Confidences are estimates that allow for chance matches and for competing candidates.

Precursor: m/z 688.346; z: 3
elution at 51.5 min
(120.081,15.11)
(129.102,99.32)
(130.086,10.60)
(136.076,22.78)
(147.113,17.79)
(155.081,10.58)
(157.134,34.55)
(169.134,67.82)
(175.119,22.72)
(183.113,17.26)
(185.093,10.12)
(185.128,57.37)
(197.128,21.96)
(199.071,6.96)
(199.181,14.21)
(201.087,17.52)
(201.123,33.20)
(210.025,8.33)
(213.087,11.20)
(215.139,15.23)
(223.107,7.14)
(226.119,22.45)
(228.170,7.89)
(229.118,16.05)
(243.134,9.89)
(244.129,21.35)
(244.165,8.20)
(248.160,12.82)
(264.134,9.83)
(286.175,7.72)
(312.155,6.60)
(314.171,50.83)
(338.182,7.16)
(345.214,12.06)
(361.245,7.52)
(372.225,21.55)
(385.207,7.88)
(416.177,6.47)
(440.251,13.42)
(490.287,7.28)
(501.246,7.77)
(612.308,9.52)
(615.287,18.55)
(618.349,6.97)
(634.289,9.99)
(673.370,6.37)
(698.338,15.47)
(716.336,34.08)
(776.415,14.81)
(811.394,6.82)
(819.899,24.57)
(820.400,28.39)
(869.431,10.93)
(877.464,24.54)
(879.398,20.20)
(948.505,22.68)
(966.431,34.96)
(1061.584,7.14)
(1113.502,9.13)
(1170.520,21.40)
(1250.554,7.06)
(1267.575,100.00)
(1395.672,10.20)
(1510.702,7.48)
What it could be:
1. IDPVKDKPGFSYTNYYR, 0.99
Modified residues: none | Chemical formula: C96H139N23O28 | Theoretical neutral mass: 2062.0160 Da | Intensity explained: 43% | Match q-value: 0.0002 | Order taken from the database: I1-D2
Interpreted peaks: 175.12 is y1, 338.18 is y2, 501.25 is y3, 615.29 is y4, 716.34 is y5, 879.40 is y6, 966.43 is y7, 1113.50 is y8, 1170.52 is y9, 1267.58 is y10, 634.29 is y10²⁺, 1395.67 is y11, 698.34 is y11²⁺, 1510.70 is y12, 819.90 is y13²⁺, 869.43 is y14²⁺, 612.31 is y15³⁺, 229.12 is b2, 1250.55 is y10-NH3, 201.12 is a2, 312.16 is DPV internal, 372.23 is KDK internal, 440.25 is DPVK internal, 120.08 is immonium F, 136.08 is immonium Y, 820.40 is y13²⁺ 13C

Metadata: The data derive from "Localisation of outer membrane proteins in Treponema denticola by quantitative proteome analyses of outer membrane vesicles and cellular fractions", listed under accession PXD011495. Sampled organism(s): Treponema denticola ATCC 35405. Sample conditions: strain: ATCC 35405. For digestion, trypsin was used. The mass spectrometer was Q Exactive.